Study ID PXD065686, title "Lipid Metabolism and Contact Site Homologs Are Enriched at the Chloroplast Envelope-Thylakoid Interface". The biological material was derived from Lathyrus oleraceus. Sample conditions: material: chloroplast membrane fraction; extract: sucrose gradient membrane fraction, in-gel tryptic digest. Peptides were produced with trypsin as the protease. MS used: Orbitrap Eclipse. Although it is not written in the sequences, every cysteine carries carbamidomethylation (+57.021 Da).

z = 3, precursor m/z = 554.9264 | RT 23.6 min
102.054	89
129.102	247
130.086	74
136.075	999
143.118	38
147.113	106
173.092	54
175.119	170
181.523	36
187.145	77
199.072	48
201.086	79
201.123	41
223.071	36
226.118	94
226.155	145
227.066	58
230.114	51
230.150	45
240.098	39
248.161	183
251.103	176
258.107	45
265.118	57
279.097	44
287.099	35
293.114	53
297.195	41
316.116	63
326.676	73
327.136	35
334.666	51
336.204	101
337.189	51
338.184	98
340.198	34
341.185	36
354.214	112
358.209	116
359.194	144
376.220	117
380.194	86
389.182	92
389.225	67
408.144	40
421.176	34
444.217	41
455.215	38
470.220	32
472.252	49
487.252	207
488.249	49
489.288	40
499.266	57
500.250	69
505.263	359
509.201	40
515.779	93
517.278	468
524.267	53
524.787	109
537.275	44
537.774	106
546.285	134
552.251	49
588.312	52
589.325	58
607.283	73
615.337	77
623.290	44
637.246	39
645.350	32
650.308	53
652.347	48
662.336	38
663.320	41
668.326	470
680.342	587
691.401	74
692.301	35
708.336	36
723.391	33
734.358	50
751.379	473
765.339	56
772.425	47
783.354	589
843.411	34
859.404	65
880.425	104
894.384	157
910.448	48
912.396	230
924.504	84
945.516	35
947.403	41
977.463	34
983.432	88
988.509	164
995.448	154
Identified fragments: 102.054 Imm-E, 129.102 y1-H2O, 130.086 y1-NH3, 136.075 Imm-Y, 147.113 y1, 173.092 int. AE-CO, 201.086 int. AE, 226.118 int. PQ, 226.155 b2, 230.114 int. QT, 230.150 y2-H2O, 240.098 int. EQ-H2O, 248.161 y2, 251.103 int. DY-CO, 258.107 int. EQ, 265.118 int. YE-CO, 279.097 int. DY, 293.114 int. YE, 316.116 int. AED, 327.136 int. YY, 334.666 y5 2+, 336.204 b3-H2O, 337.189 b3-NH3, 354.214 b3, 358.209 y3-H2O, 359.194 y3-NH3, 376.220 y3, 389.182 int. PQY, 408.144 int. EDY, 487.252 y4-H2O, 499.266 b4-H2O, 500.250 b4-NH3, 505.263 y4, 517.278 b4, 652.347 a5, 662.336 b5-H2O, 663.320 b5-NH3, 668.326 y5, 680.342 b5, 734.358 b6-NH3, 751.379 b6, 765.339 y6-H2O, 783.354 y6, 880.425 b7, 894.384 y7-H2O, 912.396 y7, 983.432 y8, 995.448 b8
Best candidate: KPQYYAEDYEQTK
Probability: 99%
Mass error: +0.0 ppm; Backbone bonds with an ion: 11 of 12; Species: Pisum sativum; Measured neutral mass: 1661.757 Da